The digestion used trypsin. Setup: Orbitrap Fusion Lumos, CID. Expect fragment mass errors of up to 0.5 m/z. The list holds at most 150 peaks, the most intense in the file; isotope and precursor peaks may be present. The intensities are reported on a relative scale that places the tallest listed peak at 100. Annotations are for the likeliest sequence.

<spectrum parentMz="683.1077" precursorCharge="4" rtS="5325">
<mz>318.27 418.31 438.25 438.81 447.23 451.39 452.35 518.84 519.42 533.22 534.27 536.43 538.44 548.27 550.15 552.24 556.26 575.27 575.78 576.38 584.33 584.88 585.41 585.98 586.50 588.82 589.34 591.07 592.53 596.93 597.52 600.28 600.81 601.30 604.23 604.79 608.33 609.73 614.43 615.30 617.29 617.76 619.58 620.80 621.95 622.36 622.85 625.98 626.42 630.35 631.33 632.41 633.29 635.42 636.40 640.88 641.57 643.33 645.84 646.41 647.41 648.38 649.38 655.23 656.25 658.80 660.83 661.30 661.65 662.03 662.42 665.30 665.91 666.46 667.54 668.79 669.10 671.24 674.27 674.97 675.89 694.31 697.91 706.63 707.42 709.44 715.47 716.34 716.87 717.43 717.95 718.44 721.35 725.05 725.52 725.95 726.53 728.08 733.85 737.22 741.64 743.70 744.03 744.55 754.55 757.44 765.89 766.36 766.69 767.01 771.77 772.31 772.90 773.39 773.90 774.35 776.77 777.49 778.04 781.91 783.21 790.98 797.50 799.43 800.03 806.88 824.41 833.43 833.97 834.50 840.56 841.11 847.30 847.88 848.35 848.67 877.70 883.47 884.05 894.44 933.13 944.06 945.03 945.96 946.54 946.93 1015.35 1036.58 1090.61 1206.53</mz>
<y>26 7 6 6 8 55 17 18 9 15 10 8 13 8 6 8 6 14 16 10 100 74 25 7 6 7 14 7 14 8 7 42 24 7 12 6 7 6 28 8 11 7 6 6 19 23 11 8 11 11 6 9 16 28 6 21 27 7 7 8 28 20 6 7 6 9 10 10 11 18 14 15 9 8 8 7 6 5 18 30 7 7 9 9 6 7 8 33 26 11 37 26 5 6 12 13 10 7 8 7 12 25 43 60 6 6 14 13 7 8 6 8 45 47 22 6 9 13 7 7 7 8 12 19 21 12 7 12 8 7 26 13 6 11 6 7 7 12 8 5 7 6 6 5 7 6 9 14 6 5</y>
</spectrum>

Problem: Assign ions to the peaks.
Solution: y1 at 451.39, y2 at 538.44, y3 at 635.42, y7²⁺ at 584.33, y8²⁺ at 640.88, y10²⁺ at 765.89, b3 at 647.41, b4 at 744.55, b6 at 1036.58, b9²⁺ at 725.52, b3-NH3 at 630.35, b9-H2O²⁺ at 716.34, b10-H2O²⁺ at 772.90, y1 isotope at 452.35, y3 isotope at 636.40

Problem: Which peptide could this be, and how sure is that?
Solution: [TMTpro]-TQLPYEYYSLPFC[Carbamidomethyl]QPSK[TMTpro]
Probability: 99%

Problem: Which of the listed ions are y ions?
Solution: y1, y2, y3, y7, y8 and y10.

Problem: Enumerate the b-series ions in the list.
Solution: b3, b4, b6 and b9.